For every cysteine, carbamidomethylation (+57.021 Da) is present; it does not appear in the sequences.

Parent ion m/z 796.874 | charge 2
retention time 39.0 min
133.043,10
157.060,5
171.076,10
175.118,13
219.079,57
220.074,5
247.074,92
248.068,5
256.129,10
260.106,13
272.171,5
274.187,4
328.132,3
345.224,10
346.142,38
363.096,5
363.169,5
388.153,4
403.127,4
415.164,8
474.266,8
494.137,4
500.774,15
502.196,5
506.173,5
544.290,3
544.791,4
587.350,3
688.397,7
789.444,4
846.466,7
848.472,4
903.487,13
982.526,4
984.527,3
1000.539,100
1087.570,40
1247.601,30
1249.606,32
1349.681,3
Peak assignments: 175.118 is y1+, 274.187 is y2+, 345.224 is y3+, 474.266 is y4+, 587.350 is y5+, 688.397 is y6+, 789.444 is y7+, 846.466 is y8+, 903.487 is y9+, 1000.539 is y10+, 500.774 is y10++, 1087.570 is y11+, 544.290 is y11++, 1247.601 is y12+, 247.074 is b2+, 346.142 is b3+, 506.173 is b4+, 982.526 is y10-H2O+, 328.132 is b3-H2O+, 219.079 is a2+, 220.074 is internal CS-CO, 248.068 is internal CS, 260.106 is internal VC, 133.043 is imm. C(cam), 544.791 is y11++ M+1
Assignment: DMVCSPGGTTIEAVR (prob. 99%)
Calculated monoisotopic mass: 1591.7334 Da
Matched intensity: 82%
Cleavages seen: 13 of 14
Protein match: Pyrroline-5-carboxylate reductase (proC, P0A9L8)
Location: 227-241
Protein's organism: Escherichia coli
Measured neutral mass: 1591.733 Da
Order not shown by the fragments: D1-M2

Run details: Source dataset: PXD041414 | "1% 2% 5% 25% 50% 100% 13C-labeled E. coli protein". The analysed material came from Escherichia coli. Digested with trypsin. MS instrument: Orbitrap Fusion | fragmentation: HCD.